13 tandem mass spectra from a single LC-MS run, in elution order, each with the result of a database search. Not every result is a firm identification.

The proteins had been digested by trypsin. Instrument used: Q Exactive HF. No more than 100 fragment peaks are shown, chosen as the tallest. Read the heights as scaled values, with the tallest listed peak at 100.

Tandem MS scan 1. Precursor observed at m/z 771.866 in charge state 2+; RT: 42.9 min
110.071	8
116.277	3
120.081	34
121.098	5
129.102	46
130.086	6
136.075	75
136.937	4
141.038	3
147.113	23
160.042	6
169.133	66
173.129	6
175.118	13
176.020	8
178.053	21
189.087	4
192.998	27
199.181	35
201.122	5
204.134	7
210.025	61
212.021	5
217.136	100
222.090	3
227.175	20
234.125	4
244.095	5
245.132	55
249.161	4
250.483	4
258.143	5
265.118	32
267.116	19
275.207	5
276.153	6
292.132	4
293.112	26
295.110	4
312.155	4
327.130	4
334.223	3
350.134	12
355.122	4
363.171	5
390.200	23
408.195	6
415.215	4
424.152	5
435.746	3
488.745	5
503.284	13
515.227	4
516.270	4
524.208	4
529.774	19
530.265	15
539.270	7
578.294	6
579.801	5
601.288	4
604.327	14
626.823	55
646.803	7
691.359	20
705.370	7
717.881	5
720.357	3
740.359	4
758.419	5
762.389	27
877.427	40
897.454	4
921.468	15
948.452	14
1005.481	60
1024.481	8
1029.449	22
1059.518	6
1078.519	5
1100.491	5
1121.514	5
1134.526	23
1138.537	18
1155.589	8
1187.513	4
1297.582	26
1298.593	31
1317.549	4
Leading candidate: IMYEGSDAATINEK with an M+1 precursor
Estimated probability: 0.99
Explained intensity: 40%; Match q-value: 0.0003; Precursor neutral mass: 1541.717 Da (M+1 peak)
Interpreted peaks: 147.113 = y1+ | 276.153 = y2+ | 390.200 = y3+ | 503.284 = y4+ | 604.327 = y5+ | 948.452 = y9+ | 1005.481 = y10+ | 1134.526 = y11+ | 1297.582 = y12+ | 245.132 = b2+ | 408.195 = b3+ | 129.102 = y1-H2O+ | 130.086 = y1-NH3+ | 258.143 = y2-H2O+ | 217.136 = a2+ | 350.134 = int(YEG) | 424.152 = int(MYE) | 136.075 = imm. Y | 1298.593 = y12+ 13C

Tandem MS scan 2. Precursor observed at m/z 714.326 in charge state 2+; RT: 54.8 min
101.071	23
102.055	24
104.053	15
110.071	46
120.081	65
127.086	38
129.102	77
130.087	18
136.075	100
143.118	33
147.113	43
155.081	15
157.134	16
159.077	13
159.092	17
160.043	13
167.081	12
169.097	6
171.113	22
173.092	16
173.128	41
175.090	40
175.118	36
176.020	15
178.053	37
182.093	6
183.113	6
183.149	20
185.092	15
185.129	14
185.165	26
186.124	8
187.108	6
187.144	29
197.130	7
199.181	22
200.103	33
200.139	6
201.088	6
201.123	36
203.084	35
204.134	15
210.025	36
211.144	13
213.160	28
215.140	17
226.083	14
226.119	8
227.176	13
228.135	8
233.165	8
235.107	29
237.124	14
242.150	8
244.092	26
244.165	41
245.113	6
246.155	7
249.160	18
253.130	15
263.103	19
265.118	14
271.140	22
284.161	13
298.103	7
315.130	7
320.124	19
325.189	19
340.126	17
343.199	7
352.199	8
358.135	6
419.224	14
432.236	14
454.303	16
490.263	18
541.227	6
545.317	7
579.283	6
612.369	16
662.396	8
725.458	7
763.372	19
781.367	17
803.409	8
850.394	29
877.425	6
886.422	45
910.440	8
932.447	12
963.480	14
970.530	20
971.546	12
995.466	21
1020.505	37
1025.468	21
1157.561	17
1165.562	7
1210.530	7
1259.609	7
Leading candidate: AMAQDFSWANSAK with an M+1 precursor
Estimated probability: 0.95
Explained intensity: 23%; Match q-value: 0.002; Precursor neutral mass: 1426.637 Da (M+1 peak)
Interpreted peaks: 147.113 = y1+ | 419.224 = y4+ | 490.263 = y5+ | 763.372 = y7+ | 910.440 = y8+ | 1025.468 = y9+ | 203.084 = b2+ | 129.102 = y1-H2O+ | 130.087 = y1-NH3+ | 200.139 = y2-H2O+ | 201.123 = y2-NH3+ | 175.090 = a2+ | 101.071 = imm. Q | 104.053 = imm. M | 120.081 = imm. F | 159.092 = imm. W

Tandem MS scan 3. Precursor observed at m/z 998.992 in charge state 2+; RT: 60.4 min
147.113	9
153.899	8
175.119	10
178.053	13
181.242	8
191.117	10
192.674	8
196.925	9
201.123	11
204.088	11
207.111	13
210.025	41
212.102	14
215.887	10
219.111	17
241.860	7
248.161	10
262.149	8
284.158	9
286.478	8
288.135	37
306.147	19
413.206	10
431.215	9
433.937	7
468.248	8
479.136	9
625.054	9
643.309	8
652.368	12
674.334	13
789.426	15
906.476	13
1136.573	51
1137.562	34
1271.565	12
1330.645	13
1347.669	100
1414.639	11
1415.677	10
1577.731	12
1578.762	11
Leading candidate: FASLTEPNPSYHGISFTK with an M+1 precursor
Estimated probability: 0.99
Explained intensity: 52%; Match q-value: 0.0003; Precursor neutral mass: 1995.969 Da (M+1 peak)
Interpreted peaks: 147.113 = y1+ | 248.161 = y2+ | 652.368 = y6+ | 789.426 = y7+ | 1136.573 = y10+ | 1347.669 = y12+ | 674.334 = y12++ | 219.111 = b2+ | 306.147 = b3+ | 1330.645 = y12-NH3+ | 288.135 = b3-H2O+ | 191.117 = a2+ | 201.123 = int(SL) | 212.102 = int(PN) | 431.215 = int(SLTE)

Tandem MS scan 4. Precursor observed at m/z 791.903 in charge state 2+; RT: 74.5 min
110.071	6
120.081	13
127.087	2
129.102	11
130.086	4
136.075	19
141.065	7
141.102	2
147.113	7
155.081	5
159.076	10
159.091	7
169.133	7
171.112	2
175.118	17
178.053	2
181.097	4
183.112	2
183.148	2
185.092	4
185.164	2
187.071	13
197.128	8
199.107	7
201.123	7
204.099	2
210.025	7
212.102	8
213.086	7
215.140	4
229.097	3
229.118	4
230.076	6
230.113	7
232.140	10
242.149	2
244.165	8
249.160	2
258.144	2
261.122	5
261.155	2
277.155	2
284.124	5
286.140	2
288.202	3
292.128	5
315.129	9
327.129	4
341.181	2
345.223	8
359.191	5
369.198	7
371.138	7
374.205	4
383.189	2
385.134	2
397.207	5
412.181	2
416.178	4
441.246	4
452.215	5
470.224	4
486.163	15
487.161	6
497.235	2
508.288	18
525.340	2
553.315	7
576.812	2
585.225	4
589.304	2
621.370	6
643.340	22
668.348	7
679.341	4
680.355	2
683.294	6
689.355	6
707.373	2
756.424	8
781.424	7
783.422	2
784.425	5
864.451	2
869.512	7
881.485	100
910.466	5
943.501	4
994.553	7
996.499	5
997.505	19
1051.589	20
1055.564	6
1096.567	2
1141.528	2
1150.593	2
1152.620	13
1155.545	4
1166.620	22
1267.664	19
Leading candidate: GEQTN(+0.98)GIPYIYLGR with an M+1 precursor
Estimated probability: 0.90
Explained intensity: 47%; Precursor neutral mass: 1581.791 Da (M+1 peak)
Interpreted peaks: 175.118 = y1+ | 232.140 = y2+ | 345.223 = y3+ | 508.288 = y4+ | 621.370 = y5+ | 784.425 = y6+ | 881.485 = y7+ | 441.246 = y7++ | 1051.589 = y9+ | 1166.620 = y10+ | 1267.664 = y11+ | 187.071 = b2+ | 315.129 = b3+ | 416.178 = b4+ | 864.451 = y7-NH3+ | 689.355 = y12-H2O++ | 683.294 = b7-H2O+ | 159.076 = a2+ | 171.112 = int(GI) | 212.102 = int(QT-H2O) | 230.113 = int(QT) | 249.160 = int(YI-CO) | 261.122 = int(PY) | 277.155 = int(YI) | 286.140 = int(N(+0.98)GI) | 374.205 = int(IPY) | 383.189 = int(N(+0.98)GIP) | 707.373 = int(PYIYLG) | 136.075 = imm. Y

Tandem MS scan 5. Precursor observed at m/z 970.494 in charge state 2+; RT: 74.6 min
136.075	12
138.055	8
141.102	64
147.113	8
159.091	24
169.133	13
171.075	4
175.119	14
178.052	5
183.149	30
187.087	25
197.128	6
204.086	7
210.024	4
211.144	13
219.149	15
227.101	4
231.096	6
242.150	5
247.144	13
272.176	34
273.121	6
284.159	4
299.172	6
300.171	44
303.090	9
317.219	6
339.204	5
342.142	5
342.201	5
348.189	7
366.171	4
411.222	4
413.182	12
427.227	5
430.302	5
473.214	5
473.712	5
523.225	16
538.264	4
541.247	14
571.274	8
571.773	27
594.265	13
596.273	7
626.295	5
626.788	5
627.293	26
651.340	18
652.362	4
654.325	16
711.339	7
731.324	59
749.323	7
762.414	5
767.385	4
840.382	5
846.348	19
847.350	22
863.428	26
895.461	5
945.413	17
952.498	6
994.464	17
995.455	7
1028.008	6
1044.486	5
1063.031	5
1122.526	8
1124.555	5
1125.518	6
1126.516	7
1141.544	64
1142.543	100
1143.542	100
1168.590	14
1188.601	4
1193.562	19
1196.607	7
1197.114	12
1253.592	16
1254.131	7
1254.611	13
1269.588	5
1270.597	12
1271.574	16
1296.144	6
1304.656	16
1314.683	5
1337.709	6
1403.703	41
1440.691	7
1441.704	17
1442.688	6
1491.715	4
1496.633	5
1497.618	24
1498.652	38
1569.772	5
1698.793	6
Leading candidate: FVTTSPIAQMPDAEYIR with an M+1 precursor
Estimated probability: 0.90
Explained intensity: 13%; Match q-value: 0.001; Precursor neutral mass: 1938.973 Da (M+1 peak)
Interpreted peaks: 175.119 = y1+ | 651.340 = y5+ | 863.428 = y7+ | 994.464 = y8+ | 1122.526 = y9+ | 1193.562 = y10+ | 1403.703 = y12+ | 247.144 = b2+ | 348.189 = b3+ | 219.149 = a2+ | 136.075 = imm. Y

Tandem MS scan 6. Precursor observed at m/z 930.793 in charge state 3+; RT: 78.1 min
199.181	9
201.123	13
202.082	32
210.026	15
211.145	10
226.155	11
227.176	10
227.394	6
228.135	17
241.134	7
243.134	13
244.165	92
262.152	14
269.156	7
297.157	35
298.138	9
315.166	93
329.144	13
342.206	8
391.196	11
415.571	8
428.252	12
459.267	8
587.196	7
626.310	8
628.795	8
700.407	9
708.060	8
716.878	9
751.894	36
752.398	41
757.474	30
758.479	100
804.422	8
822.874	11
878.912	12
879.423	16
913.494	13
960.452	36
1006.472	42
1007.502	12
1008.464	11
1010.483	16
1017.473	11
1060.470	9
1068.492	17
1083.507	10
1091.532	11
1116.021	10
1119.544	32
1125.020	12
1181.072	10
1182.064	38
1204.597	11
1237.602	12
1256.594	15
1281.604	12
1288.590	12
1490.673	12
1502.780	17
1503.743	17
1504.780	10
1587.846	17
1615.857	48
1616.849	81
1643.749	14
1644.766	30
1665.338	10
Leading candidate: NSIILNDVYLGDNTHIENC(+57.02)IVESR with an M+2 precursor
Estimated probability: 0.90
Explained intensity: 35%; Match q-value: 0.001; Precursor neutral mass: 2789.357 Da (M+2 peak)
Interpreted peaks: 262.152 = y2+ | 391.196 = y3+ | 1006.472 = y8+ | 1119.544 = y9+ | 1256.594 = y10+ | 628.795 = y10++ | 1643.749 = y14+ | 878.912 = y15++ | 960.452 = y16++ | 1181.072 = y20++ | 1237.602 = y21++ | 202.082 = b2+ | 315.166 = b3+ | 428.252 = b4+ | 1116.021 = y19-NH3++ | 297.157 = b3-H2O+ | 298.138 = b3-NH3+ | 752.398 = b7-H2O+ | 329.144 = int(NDV) | 1644.766 = y14+ 13C

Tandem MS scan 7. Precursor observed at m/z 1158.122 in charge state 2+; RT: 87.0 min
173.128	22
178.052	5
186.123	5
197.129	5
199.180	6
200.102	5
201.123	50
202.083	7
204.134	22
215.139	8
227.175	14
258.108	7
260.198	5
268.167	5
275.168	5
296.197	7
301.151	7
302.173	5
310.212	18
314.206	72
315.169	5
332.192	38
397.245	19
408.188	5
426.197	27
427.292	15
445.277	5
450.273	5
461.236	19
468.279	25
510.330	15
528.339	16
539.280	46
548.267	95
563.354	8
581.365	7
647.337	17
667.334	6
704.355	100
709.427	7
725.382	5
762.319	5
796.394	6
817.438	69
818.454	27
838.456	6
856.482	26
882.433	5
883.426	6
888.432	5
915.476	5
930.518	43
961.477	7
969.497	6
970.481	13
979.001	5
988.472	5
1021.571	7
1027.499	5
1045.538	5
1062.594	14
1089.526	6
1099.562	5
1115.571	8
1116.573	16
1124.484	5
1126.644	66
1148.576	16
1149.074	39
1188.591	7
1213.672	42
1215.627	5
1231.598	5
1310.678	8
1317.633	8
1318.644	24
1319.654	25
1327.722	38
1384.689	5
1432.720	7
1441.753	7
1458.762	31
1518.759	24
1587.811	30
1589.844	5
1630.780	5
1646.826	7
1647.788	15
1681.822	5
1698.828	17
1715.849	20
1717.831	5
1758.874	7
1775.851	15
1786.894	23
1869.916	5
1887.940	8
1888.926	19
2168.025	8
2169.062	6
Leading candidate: SILLTAQEMNSPVILGVSEGAGK with an M+1 precursor
Estimated probability: 0.99
Explained intensity: 66%; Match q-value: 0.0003; Precursor neutral mass: 2314.229 Da (M+1 peak)
Interpreted peaks: 204.134 = y2+ | 275.168 = y3+ | 332.192 = y4+ | 461.236 = y5+ | 548.267 = y6+ | 647.337 = y7+ | 704.355 = y8+ | 817.438 = y9+ | 930.518 = y10+ | 1126.644 = y12+ | 1213.672 = y13+ | 1327.722 = y14+ | 1458.762 = y15+ | 1587.811 = y16+ | 1715.849 = y17+ | 1786.894 = y18+ | 1887.940 = y19+ | 201.123 = b2+ | 314.206 = b3+ | 427.292 = b4+ | 528.339 = b5+ | 856.482 = b8+ | 1188.591 = b11+ | 186.123 = y2-H2O+ | 315.169 = y4-NH3+ | 1310.678 = y14-NH3+ | 1441.753 = y15-NH3+ | 1698.828 = y17-NH3+ | 1869.916 = y19-H2O+ | 296.197 = b3-H2O+ | 510.330 = b5-H2O+ | 581.365 = b6-H2O+ | 709.427 = b7-H2O+ | 838.456 = b8-H2O+ | 969.497 = b9-H2O+ | 970.481 = b9-NH3+ | 173.128 = a2+ | 197.129 = int(PV) | 199.180 = int(IL-CO) | 200.102 = int(AQ) | 202.083 = int(NS) | 215.139 = int(LT) | 227.175 = int(IL) | 258.108 = int(QE) | 301.151 = int(TAQ) | 310.212 = int(PVI) | 397.245 = int(SPVI)

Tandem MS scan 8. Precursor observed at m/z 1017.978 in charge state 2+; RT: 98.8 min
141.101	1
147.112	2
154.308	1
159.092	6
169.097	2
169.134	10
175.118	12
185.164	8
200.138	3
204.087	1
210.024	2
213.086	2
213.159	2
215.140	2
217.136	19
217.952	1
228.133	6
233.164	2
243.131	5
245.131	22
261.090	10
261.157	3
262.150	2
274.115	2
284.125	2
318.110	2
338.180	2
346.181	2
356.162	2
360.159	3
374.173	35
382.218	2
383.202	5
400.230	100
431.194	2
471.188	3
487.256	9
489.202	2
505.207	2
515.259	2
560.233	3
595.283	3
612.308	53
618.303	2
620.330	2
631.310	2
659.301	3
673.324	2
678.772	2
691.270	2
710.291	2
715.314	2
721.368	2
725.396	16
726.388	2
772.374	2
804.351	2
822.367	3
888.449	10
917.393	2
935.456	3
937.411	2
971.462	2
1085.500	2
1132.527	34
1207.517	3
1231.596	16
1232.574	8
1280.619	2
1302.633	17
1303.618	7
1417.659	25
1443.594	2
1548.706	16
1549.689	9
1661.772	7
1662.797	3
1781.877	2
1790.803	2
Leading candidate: IMELMDAVDSW(+15.99)IPDPQR with an M+3 precursor
Estimated probability: 0.65
Other possibilities: IMELM(+15.99)DAVDSWIPDPQR with an M+3 precursor 0.35
Precursor neutral mass: 2033.941 Da (M+3 peak)
Interpreted peaks, taking the likeliest candidate: 175.118 = y1+ | 400.230 = y3+ | 515.259 = y4+ | 612.308 = y5+ | 725.396 = y6+ | 245.131 = b2+ | 374.173 = b3+ | 487.256 = b4+ | 618.303 = b5+ | 382.218 = y3-H2O+ | 383.202 = y3-NH3+ | 595.283 = y5-NH3+ | 356.162 = b3-H2O+ | 715.314 = b6-H2O+ | 217.136 = a2+ | 346.181 = a3+ | 213.086 = int(PD) | 261.090 = int(ME) | 318.110 = int(MDA) | 360.159 = int(LMD) | 431.194 = int(LMDA) | 489.202 = int(ELMD) | 159.092 = imm. W

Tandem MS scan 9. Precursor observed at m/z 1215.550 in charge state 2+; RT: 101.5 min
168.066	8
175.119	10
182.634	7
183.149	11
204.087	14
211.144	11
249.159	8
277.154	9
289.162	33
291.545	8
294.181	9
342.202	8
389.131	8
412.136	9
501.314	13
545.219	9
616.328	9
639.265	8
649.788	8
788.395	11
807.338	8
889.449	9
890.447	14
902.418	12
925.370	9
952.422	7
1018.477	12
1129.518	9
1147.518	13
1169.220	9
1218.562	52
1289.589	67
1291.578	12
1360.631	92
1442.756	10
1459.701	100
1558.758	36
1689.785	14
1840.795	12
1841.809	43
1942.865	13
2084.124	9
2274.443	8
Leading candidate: YFDGPC(+57.02)MVVAAAEETGDDLVGGR with an M+1 precursor
Estimated probability: 0.99
Explained intensity: 63%; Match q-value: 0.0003; Precursor neutral mass: 2429.085 Da (M+1 peak)
Interpreted peaks: 175.119 = y1+ | 289.162 = y3+ | 501.314 = y5+ | 788.395 = y8+ | 889.449 = y9+ | 1018.477 = y10+ | 1147.518 = y11+ | 1218.562 = y12+ | 1289.589 = y13+ | 1360.631 = y14+ | 1459.701 = y15+ | 1558.758 = y16+ | 1689.785 = y17+ | 1129.518 = y11-H2O+ | 389.131 = int(PC(+57.02)M) | 890.447 = y9+ 13C

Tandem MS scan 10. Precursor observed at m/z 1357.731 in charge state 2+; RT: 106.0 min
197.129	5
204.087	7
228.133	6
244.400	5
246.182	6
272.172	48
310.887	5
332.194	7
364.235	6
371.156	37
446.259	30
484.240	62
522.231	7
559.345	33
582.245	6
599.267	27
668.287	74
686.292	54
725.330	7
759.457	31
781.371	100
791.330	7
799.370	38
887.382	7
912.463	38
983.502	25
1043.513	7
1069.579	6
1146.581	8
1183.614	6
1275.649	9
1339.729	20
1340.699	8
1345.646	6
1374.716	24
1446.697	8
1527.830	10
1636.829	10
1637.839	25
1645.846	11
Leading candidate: VPTPTGSTTILTAVVEGTVTVDEINAK with an M+1 precursor
Estimated probability: 0.60
Other possibilities: something else 0.40
Precursor neutral mass: 2713.447 Da (M+1 peak)
Interpreted peaks: 332.194 = y3+ | 1275.649 = y12+ | 1374.716 = y13+ | 197.129 = b2+

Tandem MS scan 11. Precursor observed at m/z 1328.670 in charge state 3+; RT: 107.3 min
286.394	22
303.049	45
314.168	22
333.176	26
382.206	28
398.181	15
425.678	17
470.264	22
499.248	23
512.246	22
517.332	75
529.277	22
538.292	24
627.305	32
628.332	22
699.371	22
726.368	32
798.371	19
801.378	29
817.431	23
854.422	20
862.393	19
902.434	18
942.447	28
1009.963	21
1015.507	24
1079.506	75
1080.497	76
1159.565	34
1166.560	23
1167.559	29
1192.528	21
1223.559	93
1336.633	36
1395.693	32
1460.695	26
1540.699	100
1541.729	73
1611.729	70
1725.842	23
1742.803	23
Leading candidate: DGVVQQVDTPQNLYNAPGNLFVAGFIGSPQM(+15.99)NFLDAK with an M+3 precursor
Estimated probability: 0.75
Other possibilities: DGVVQQVDTPQNLYNAPGN(+0.98)LFVAGFIGSPQM(+15.99)NFLDAK with an M+2 precursor 0.10; something else 0.15
Precursor neutral mass: 3982.988 Da (M+3 peak)
Interpreted peaks, taking the likeliest candidate: 333.176 = y3+ | 854.422 = y7+ | 1079.506 = y9+ | 1166.560 = y10+ | 1223.559 = y11+ | 1336.633 = y12+ | 499.248 = b5+ | 627.305 = b6+ | 726.368 = b7+ | 942.447 = b9+ | 1167.559 = b11+ | 1742.803 = b16+ | 1015.507 = y9-CH4SO+ | 1159.565 = y11-CH4SO+ | 1540.699 = b14-NH3+ | 1725.842 = b16-NH3+ | 382.206 = int(PGNL) | 529.277 = int(PGNLF)

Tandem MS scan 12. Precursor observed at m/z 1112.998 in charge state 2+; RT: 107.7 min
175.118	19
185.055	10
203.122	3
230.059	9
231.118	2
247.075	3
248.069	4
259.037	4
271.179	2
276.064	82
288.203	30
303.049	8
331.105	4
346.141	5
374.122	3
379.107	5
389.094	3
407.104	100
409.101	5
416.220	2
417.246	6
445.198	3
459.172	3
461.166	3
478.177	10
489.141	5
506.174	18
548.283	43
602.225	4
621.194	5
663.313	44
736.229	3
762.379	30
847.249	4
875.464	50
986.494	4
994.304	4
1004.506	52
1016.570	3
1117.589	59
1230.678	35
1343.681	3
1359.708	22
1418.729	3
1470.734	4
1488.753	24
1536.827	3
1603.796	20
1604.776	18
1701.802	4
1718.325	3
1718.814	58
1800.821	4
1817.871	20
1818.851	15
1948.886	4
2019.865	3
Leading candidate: C(+57.02)DMVDDEELLELVDMEIR with an M+1 precursor
Estimated probability: 0.99
Explained intensity: 89%; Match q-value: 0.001; Precursor neutral mass: 2223.981 Da (M+1 peak)
Interpreted peaks: 175.118 = y1+ | 288.203 = y2+ | 417.246 = y3+ | 548.283 = y4+ | 663.313 = y5+ | 762.379 = y6+ | 875.464 = y7+ | 1004.506 = y8+ | 1117.589 = y9+ | 1230.678 = y10+ | 1359.708 = y11+ | 1488.753 = y12+ | 1603.796 = y13+ | 1718.814 = y14+ | 1817.871 = y15+ | 1948.886 = y16+ | 276.064 = b2+ | 407.104 = b3+ | 506.174 = b4+ | 621.194 = b5+ | 736.229 = b6+ | 994.304 = b8+ | 271.179 = y2-NH3+ | 986.494 = y8-H2O+ | 1470.734 = y12-H2O+ | 1701.802 = y14-NH3+ | 1800.821 = y15-NH3+ | 389.094 = b3-H2O+ | 847.249 = b7-H2O+ | 248.069 = a2+ | 379.107 = a3+ | 478.177 = a4+ | 203.122 = int(MV-CO) | 231.118 = int(MV) | 247.075 = int(DM) | 346.141 = int(DMV) | 459.172 = int(VDDE) | 461.166 = int(DMVD) | 489.141 = int(DDEE)

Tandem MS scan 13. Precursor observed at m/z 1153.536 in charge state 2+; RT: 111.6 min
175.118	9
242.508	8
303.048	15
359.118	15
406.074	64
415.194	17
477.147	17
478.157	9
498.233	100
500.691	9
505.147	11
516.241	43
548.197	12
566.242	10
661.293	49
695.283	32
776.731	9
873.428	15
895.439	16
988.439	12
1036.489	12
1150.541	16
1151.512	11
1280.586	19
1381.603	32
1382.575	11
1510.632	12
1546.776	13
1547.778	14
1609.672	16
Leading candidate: IN(+0.98)GFTYVETEYDYYTGELK
Estimated probability: 0.55
Other possibilities: INGFTYVETEYDYYTGELK with an M+1 precursor 0.35
Precursor neutral mass: 2305.057 Da
Interpreted peaks, taking the likeliest candidate: 873.428 = y7+ | 988.439 = y8+ | 1151.512 = y9+ | 1381.603 = y11+ | 1510.632 = y12+ | 415.194 = b4-H2O+ | 516.241 = b5-H2O+